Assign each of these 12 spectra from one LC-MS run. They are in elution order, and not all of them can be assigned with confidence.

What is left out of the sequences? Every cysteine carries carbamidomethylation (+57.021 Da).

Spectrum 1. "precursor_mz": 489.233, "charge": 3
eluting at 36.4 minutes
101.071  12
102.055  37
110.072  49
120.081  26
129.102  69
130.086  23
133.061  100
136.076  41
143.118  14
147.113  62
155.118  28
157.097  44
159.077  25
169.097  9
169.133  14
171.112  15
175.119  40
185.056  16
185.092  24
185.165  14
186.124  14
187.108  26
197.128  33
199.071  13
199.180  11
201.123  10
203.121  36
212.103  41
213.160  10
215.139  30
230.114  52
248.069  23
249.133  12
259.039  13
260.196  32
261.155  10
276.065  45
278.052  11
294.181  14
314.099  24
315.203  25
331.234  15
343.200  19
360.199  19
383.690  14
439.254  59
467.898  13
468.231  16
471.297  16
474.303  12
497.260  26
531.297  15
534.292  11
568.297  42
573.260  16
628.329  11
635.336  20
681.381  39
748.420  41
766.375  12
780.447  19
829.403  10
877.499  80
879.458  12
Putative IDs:
  HADAEM(ox)TGYVVTR (prob. 60%)
  ATSSM(ox)SKGCFVFK (prob. 5%)
More than one sequence is compatible with the scan.
Measured neutral mass: 1464.677 Da
What each peak is for the first candidate:
ion	m/z
imm E	102.055
imm H	110.072
imm Y	136.076
y1	175.119
precursor-CH4SO+++	467.898
precursor-CH4SO+++ isotope	468.231
y4	474.303
Probable second peptide in the scan: VMLTTAGGTK (2+), giving y1 147.113, y6 534.292, y7 635.336, y8 748.420, y9 879.458

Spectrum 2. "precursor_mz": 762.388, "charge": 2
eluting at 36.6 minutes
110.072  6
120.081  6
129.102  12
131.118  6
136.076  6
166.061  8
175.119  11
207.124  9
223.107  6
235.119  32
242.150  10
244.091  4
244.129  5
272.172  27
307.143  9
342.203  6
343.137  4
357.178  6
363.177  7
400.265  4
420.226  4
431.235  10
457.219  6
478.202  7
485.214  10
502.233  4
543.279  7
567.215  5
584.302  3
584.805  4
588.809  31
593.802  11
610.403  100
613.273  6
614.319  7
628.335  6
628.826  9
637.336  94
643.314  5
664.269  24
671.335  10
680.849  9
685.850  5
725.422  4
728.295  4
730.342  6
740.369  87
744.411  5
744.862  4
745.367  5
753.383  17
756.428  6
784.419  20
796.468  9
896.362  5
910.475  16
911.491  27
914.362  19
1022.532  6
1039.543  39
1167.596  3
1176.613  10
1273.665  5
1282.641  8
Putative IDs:
  YSPHQDADPLKPR (prob. 99%)
Modified residues: none; Measured neutral mass: 1522.761 Da
What each peak is:
ion	m/z
imm H	110.072
imm Y	136.076
y1	175.119
int(PH-CO)	207.124
a2	223.107
int(PH)	235.119
int(QD)	244.091
y2	272.172
int(PHQ)	363.177
y3	400.265
a4	457.219
int(PHQD)	478.202
b4	485.214
y10++	588.809
y5	610.403
b5	613.273
y11-H2O++	628.335
y11-NH3++	628.826
y11++	637.336
int(PHQDAD)	664.269
y12++	680.849
b6	728.295
precursor-H2O++	753.383
y7	796.468
y8	911.491
b8	914.362
y9-NH3	1022.532
y9	1039.543
y10	1176.613
y11	1273.665

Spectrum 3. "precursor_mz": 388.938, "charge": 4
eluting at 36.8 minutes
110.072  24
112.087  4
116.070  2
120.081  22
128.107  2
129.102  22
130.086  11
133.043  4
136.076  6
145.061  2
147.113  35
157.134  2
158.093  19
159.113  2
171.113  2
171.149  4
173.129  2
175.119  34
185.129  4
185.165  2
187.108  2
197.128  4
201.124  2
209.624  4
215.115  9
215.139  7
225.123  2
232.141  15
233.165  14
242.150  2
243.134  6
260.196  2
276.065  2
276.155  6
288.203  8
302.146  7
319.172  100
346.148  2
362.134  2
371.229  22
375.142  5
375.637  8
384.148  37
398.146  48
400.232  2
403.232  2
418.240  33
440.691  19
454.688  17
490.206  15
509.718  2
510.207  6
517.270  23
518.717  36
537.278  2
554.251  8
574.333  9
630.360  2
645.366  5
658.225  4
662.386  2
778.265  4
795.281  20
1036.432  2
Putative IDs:
  CDSHGTHLAGVVSGR (prob. 99%)
Modified residues: only the fixed ones; Measured neutral mass: 1551.723 Da
What each peak is:
ion	m/z
imm H	110.072
imm R-NH3	112.087
a1	133.043
int(SG)	145.061
int(LA-CO)	157.134
y1-NH3	158.093
int(VS-CO)	159.113
y1	175.119
int(LA)	185.129
int(VS)	187.108
y4++	209.624
y2-NH3	215.115
y2	232.141
int(LAG)	242.150
b2	276.065
y3-NH3	302.146
y3	319.172
b10+++	346.148
b7++	398.146
y4-H2O	400.232
y4	418.240
b8++	454.688
b9++	490.206
b10++	518.717
y6	574.333
y7	645.366
b6	658.225
b7	795.281
b10	1036.432

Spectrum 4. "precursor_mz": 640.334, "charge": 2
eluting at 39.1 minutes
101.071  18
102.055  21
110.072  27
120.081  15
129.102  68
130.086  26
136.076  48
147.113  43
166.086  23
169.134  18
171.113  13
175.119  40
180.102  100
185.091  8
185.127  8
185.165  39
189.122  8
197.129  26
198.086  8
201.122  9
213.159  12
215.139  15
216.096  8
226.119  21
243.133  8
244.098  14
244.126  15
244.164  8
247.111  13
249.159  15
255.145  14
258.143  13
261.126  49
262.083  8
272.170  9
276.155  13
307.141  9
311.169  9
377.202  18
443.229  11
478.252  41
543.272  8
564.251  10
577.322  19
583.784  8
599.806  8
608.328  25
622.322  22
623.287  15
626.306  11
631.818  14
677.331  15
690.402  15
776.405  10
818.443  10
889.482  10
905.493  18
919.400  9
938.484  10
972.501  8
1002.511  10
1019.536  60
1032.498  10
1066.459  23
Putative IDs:
  LM(ox)NSQLVTTEK (prob. 99%)
Modified residues: oxidation on M2; Measured neutral mass: 1278.653 Da
What each peak is:
ion	m/z
imm Q	101.071
imm E	102.055
y1-H2O	129.102
y1-NH3	130.086
y1	147.113
b2-CH4SO	197.129
y2-H2O	258.143
b2	261.126
y2	276.155
b3-CH4SO	311.169
y3	377.202
y4	478.252
y5	577.322
y10++	583.784
precursor-CH4SO++	608.328
precursor-NH3++	631.818
y6	690.402
y8	905.493
y9-NH3	1002.511
y9	1019.536

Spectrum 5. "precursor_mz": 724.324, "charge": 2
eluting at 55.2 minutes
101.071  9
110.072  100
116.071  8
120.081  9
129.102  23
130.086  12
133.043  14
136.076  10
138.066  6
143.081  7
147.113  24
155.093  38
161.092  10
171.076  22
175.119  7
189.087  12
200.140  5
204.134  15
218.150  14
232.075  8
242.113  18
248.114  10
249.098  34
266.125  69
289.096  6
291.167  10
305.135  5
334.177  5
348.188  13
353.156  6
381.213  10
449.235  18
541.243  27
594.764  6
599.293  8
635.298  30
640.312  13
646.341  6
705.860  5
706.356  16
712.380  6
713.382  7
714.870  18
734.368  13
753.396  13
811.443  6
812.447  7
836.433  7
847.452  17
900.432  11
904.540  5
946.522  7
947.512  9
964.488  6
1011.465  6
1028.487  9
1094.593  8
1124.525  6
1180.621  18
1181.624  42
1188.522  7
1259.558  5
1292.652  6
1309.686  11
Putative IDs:
  STACQM(ox)LVCYAK (prob. 99%)
Modified residues: oxidation on M6; Measured neutral mass: 1446.633 Da
What each peak is:
ion	m/z
imm Q	101.071
y1-H2O	129.102
y1-NH3	130.086
imm C(cam)	133.043
imm Y	136.076
y1	147.113
a2	161.092
b2-H2O	171.076
b2	189.087
y2-H2O	200.140
y2	218.150
b3-H2O	242.113
y3	381.213
y4	541.243
y9++	594.764
y5	640.312
y6	753.396
y7-CH4SO	836.433
y7	900.432
y8-CH4SO	964.488
y8-NH3	1011.465
y8	1028.487
y9-CH4SO	1124.525
y9	1188.522
y10	1259.558
Probable second peptide in the scan: HQSFVLVGETGSGK (2+), giving y2 204.134, b2 266.125, y3 291.167, y4 348.188, b3 353.156, y5 449.235, b5 599.293, y7 635.298, b6 712.380, y8 734.368, b7 811.443, y9 847.452, y10 946.522, y12 1180.621

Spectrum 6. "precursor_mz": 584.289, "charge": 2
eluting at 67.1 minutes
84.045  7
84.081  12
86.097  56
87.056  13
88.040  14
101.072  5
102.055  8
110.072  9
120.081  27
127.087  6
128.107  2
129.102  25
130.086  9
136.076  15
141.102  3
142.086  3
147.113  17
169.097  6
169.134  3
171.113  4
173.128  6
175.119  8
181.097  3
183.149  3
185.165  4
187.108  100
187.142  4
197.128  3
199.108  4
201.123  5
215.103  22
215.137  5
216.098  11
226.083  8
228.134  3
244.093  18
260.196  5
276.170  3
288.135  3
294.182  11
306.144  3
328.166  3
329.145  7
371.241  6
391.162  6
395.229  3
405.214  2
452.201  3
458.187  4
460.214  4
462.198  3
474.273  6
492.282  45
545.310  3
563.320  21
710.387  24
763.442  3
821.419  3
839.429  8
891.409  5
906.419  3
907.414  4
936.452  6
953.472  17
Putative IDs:
  DVNEFAPTFK (prob. 99%)
Modified residues: none; Measured neutral mass: 1166.563 Da
What each peak is:
ion	m/z
imm E-H2O	84.045
imm K-NH3	84.081
imm N	87.056
a1	88.040
imm E	102.055
imm F	120.081
y1-H2O	129.102
y1-NH3	130.086
int(AP-CO)	141.102
y1	147.113
int(AP)	169.097
int(PT-CO)	171.113
int(PT-H2O)	181.097
a2	187.108
int(PT)	199.108
b2	215.103
int(NE-CO)	216.098
int(NE-H2O)	226.083
int(NE)	244.093
y2-H2O	276.170
y2	294.182
b3	329.145
int(NEF)	391.162
y3	395.229
b4	458.187
int(NEFA)	462.198
y4-H2O	474.273
y4	492.282
y5-H2O	545.310
y5	563.320
y6	710.387
y7-H2O	821.419
y7	839.429
y8-NH3	936.452
y8	953.472

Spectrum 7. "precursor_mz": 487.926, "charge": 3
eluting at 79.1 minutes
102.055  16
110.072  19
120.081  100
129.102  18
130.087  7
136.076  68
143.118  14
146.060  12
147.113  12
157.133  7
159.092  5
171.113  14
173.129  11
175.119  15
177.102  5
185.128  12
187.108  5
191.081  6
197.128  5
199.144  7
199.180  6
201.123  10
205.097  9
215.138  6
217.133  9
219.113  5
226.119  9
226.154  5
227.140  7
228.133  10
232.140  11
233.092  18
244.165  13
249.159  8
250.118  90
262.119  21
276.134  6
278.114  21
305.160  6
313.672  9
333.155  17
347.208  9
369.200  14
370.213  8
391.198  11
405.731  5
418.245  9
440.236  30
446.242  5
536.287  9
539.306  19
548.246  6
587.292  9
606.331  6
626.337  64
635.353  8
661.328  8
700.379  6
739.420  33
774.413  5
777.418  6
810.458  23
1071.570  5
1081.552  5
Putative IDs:
  NYLGGFALSVAHGR (prob. 99%)
Modified residues: none; Measured neutral mass: 1460.756 Da
What each peak is:
ion	m/z
imm H	110.072
imm F	120.081
imm Y	136.076
int(LG-CO)	143.118
int(AL-CO)	157.133
int(LG)	171.113
int(LS-CO)	173.129
y1	175.119
int(GF-CO)	177.102
int(AL)	185.128
int(SV)	187.108
int(LS)	201.123
int(GF)	205.097
int(FA)	219.113
int(LGG)	228.133
y2	232.140
a2	250.118
int(GGF)	262.119
int(GFA)	276.134
b2	278.114
y6-NH3++	305.160
y6++	313.672
int(GGFA)	333.155
y3	369.200
y7++	370.213
b3	391.198
y8++	405.731
y4	440.236
y11++	536.287
y5	539.306
y6	626.337
y7	739.420
y8	810.458
y11	1071.570

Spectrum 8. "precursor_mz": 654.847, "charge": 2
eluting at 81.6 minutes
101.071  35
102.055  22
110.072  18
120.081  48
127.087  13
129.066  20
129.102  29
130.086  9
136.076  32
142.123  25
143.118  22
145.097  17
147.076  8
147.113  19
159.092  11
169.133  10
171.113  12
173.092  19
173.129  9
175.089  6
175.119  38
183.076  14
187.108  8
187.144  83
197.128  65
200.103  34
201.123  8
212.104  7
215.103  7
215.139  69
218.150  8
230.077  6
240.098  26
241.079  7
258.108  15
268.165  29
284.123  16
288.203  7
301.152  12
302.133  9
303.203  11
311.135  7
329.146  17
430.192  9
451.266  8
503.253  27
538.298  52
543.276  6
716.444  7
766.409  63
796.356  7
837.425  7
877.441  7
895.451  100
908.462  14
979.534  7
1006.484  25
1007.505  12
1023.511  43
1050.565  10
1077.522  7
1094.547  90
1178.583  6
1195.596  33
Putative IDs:
  ITAQEIDSYLR (prob. 99%)
Modified residues: none; Measured neutral mass: 1307.679 Da
What each peak is:
ion	m/z
imm Q	101.071
imm E	102.055
imm Y	136.076
int(TA-CO)	145.097
int(TA)	173.092
y1	175.119
a2	187.144
b2-H2O	197.128
int(AQ)	200.103
b2	215.139
int(QE-H2O)	240.098
int(QE)	258.108
b3-H2O	268.165
y2	288.203
int(TAQ)	301.152
int(AQE-H2O)	311.135
int(AQE)	329.146
int(TAQE)	430.192
y3	451.266
y8-H2O++	503.253
y4	538.298
b5	543.276
y6	766.409
y7-H2O	877.441
y7	895.451
y8-NH3	1006.484
y8	1023.511
y9-NH3	1077.522
y9	1094.547
y10	1195.596

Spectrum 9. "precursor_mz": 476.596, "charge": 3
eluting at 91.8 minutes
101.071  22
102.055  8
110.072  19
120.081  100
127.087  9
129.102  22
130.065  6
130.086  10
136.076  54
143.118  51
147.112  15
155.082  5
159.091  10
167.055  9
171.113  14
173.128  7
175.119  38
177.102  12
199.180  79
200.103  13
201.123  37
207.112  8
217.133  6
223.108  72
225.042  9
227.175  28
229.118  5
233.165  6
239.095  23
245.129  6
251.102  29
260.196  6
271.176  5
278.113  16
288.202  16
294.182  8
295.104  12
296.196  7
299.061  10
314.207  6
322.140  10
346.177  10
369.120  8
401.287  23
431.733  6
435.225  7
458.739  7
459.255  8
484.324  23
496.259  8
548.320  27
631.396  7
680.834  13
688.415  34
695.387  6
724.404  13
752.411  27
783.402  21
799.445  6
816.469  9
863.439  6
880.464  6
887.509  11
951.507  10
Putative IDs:
  IISYAQGFM(ox)LLR (prob. 99%)
Modified residues: oxidation on M9; Measured neutral mass: 1426.766 Da
What each peak is:
ion	m/z
imm Q	101.071
imm F	120.081
imm Y	136.076
y1	175.119
a2	199.180
b2	227.175
y2-NH3	271.176
y2	288.202
b3-H2O	296.196
b3	314.207
int(SYA)	322.140
y3	401.287
int(ISYA)	435.225
b4-H2O	459.255
y4-CH4SO	484.324
y4	548.320
y5-CH4SO	631.396
y6-CH4SO	688.415
y5	695.387
y6	752.411
y7-CH4SO	816.469
b8	880.464
y8-CH4SO	887.509
y8	951.507

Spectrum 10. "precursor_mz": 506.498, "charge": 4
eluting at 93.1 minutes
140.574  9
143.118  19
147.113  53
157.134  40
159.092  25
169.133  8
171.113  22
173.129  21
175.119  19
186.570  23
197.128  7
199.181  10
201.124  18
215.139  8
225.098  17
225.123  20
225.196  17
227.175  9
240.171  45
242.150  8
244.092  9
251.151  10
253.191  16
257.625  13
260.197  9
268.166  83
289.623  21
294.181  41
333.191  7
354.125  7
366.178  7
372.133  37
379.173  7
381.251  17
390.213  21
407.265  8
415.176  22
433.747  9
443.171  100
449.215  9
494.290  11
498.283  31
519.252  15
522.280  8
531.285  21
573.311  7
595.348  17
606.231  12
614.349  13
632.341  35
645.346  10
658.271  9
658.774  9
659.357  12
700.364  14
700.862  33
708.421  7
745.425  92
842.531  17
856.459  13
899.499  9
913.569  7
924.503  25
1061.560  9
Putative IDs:
  HSM(ox)AYQDLHSEITSLFK (prob. 99%)
Modified residues: oxidation on M3; Measured neutral mass: 2021.963 Da
What each peak is:
ion	m/z
y1	147.113
b3++	186.570
b2	225.098
y2	294.181
b3-H2O	354.125
int(DLH)	366.178
b3	372.133
b4-CH4SO	379.173
y3	407.265
a4	415.176
b4	443.171
y9-H2O++	522.280
y9++	531.285
y5	595.348
b5	606.231
y11++	645.346
b11++	658.271
b11++ isotope	658.774
y12-H2O++	700.364
y12-NH3++	700.862
y8	924.503
y9	1061.560

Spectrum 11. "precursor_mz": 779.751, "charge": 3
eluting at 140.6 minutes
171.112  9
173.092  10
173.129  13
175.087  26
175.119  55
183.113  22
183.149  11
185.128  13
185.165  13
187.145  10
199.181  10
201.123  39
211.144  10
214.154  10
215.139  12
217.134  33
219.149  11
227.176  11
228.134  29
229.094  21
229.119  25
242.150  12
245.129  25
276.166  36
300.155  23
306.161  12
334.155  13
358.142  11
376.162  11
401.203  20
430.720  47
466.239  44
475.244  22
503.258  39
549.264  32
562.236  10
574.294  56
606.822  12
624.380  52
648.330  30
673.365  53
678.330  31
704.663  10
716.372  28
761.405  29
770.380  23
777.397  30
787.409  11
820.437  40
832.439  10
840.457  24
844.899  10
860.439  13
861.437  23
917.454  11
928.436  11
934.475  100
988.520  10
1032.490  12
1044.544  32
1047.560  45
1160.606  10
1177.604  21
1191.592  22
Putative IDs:
  QM(ox)VFGVVTAIDLLNFVAAQER (prob. 99%)
Modified residues: oxidation on M2; Measured neutral mass: 2336.231 Da
What each peak is:
ion	m/z
y1	175.119
int(VAA)	242.150
int(AID)	300.155
b3-NH3	358.142
int(TAID)	401.203
y4	503.258
b5-NH3	562.236
y5	574.294
y6	673.365
b6	678.330
b7	777.397
y7	820.437
b8-H2O	860.439
y8-NH3	917.454
y8	934.475
y9	1047.560
b11	1177.604

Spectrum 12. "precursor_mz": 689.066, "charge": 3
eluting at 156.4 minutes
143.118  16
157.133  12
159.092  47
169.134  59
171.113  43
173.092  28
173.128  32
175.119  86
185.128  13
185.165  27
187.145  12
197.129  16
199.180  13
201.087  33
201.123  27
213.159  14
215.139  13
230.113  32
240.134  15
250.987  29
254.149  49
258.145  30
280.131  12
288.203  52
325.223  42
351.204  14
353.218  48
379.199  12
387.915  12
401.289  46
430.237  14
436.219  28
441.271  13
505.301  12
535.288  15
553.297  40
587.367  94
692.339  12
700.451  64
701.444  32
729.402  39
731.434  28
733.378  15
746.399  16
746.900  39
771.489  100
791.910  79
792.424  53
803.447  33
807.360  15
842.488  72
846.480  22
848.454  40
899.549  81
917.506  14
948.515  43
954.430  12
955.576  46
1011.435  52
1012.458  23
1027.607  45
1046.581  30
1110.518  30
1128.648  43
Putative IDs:
  EAPVGVLASLTQQALWLLR (prob. 99%)
Modified residues: none; Measured neutral mass: 2064.176 Da
What each peak is:
ion	m/z
imm W	159.092
a2	173.092
y1	175.119
b2	201.087
int(PVG)	254.149
b3-H2O	280.131
y2	288.203
int(PVGV)	353.218
b4-H2O	379.199
y3	401.289
b5-H2O	436.219
b6-H2O	535.288
b6	553.297
y4	587.367
y5	700.451
y6	771.489
y7	899.549
y8	1027.607
y9	1128.648
Probable second peptide in the scan: RPFGISALIVGFDFDGTPR (3+), giving y6 692.339, b7 729.402, y7 807.360, b8 842.488, y8 954.430, b9 955.576, y10 1110.518

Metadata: The sample under study is from Homo sapiens. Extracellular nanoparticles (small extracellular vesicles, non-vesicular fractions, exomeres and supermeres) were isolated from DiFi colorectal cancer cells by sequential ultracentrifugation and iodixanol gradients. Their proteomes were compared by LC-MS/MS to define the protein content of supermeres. Ultracentrifugation and iodixanol gradient isolation, RIPA lysis, SDS-PAGE gel run-in, in-gel trypsin digestion, C18 nanoLC 180 min gradient, Q Exactive Plus data-dependent MS/MS. Digested with trypsin. Measured on Q Exactive Plus (HCD).